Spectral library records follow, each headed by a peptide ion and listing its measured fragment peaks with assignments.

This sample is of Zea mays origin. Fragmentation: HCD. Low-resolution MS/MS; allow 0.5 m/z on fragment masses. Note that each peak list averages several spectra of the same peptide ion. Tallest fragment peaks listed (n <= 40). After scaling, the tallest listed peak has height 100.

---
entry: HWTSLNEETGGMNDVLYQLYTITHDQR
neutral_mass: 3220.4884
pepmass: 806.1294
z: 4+
mz: [228.22,244.19,304.28,361.21,363.21,425.30,471.36,476.39,494.32,512.37,555.38,625.47,626.45,656.45,657.41,658.39,739.47,740.47,769.56,825.76,868.51,869.50,870.56,871.56,940.32,997.56,1033.64,1034.65,1114.30,1146.68,1147.69,1148.69,1212.62,1274.75,1275.74,1437.83,1438.84,1439.85,1550.94,1551.91]
ab: [16,23,26,16,16,27,24,19,26,27,40,51,24,82,40,17,64,40,54,26,65,41,88,49,40,44,100,85,19,68,51,21,19,48,42,51,50,23,32,32]
annotation: [null,null,"b5-H2O²⁺",null,null,"b3",null,null,"b4-H2O","b4","y4","b5","b5 13C","y5","y5 13C",null,"b6","b6 13C","y6","y13²⁺","b7","b7 13C","y7","y7 13C","y15²⁺","b8","y8",null,null,"y9","y9 13C",null,"b11","y10","y10 13C","y11","y11 13C",null,"y12","y12 13C"]
Chance of being right: 0.99

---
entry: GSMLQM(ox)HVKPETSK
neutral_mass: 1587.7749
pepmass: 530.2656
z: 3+
mz: [129.40,130.13,147.13,185.19,213.16,217.25,234.16,258.13,260.26,276.14,335.25,438.75,463.42,481.09,482.37,486.47,498.52,504.96,512.46,536.87,559.74,560.42,561.36,569.08,583.04,592.14,592.98,601.03,625.49,648.60,657.57,689.51,690.75,691.45,692.46,723.07,788.52,790.55,801.43,925.58]
ab: [39,16,24,31,15,20,12,28,14,12,15,12,18,12,21,12,17,13,14,25,12,27,62,12,13,68,20,27,60,14,100,30,21,65,22,39,17,11,13,19]
annotation: [null,"y1-NH3","y1",null,null,null,"y2","b3-H2O",null,"b3","y3","y11³⁺","y8²⁺",null,null,null,null,null,null,"y9²⁺",null,null,"y5",null,null,null,null,"y10²⁺",null,null,"y11²⁺","y6",null,null,null,"y12²⁺","y7",null,"b7","y8"]
Chance of being right: 0.99

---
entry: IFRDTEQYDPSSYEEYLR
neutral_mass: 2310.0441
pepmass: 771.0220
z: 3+
mz: [129.38,136.02,147.22,157.03,175.14,185.23,311.24,390.33,451.37,572.51,573.35,580.38,606.76,709.47,710.51,762.45,777.47,858.55,859.66,862.69,872.52,873.54,890.56,891.58,959.53,960.60,961.63,1025.62,1046.60,1047.59,1053.59,1055.51,1143.60,1144.62,1145.65,1168.62,1169.55,1212.78,1258.64,1310.61]
ab: [22,60,15,18,24,31,13,13,19,34,13,23,25,29,14,55,13,16,13,14,29,16,48,18,52,22,13,14,46,20,17,15,100,55,17,84,39,16,14,15]
annotation: [null,"Y immonium",null,null,"y1",null,null,null,"y3","y9²⁺",null,"y4",null,"y5","y5 13C","b6",null,null,null,null,"y6",null,"b7 or y14²⁺",null,"y7","y7 13C",null,"a8","y8","y8 13C","b8",null,"y9","y9 13C",null,"b9","b9 13C",null,"y10",null]
Chance of being right: 0.99